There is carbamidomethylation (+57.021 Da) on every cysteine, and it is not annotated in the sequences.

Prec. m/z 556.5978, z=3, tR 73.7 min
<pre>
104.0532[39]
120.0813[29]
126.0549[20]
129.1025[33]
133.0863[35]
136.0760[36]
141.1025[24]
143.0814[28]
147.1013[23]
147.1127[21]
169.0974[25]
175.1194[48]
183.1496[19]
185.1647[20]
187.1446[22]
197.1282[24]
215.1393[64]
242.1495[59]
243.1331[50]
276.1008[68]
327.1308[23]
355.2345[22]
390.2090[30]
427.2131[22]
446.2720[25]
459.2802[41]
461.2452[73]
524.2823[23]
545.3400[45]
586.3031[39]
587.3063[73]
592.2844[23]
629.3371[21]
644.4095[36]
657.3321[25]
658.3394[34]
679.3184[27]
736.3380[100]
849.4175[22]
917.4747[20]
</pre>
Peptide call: LEESQMTLGSMATNR (99%)
Modified residues: none
Monoisotopic mass: 1666.7655 Da
Precursor mass error: +3.7 ppm
Matched intensity: 39%
Source protein: Dynein gamma chain, flagellar outer arm (ODA2, Q39575)
Protein positions: 1425-1439
Protein's organism: Chlamydomonas reinhardtii
Neutral mass: 1666.772 Da
Order not fixed by the main ion series: L1-E2, E3-T7, T13-N14
Annotated peaks: 175.12 y1 | 390.21 y3 | 461.25 y4 | 592.28 y5 | 679.32 y6 | 736.34 y7 | 849.42 y8 | 243.13 b2 | 215.14 a2 | 276.10 internal-GSM | 104.05 immonium M
Likely co-fragmented peptide: AAVLVAPPGMGK, charge 2, m/z 555.82; its peaks: 143.08 b2 | 147.11 y1 | 242.15 b3 | 355.23 b4 | 586.30 y6 | 657.33 y7

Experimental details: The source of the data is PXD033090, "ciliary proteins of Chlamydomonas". Species of origin: Chlamydomonas reinhardtii. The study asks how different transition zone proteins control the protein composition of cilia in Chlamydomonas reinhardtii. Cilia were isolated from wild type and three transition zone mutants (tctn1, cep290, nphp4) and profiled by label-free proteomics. Sample details: strain: 21gr (CC-1690, mt+); genotype: wild type; material: cilia. The digesting enzyme was trypsin. Acquired on Q Exactive HF with HCD.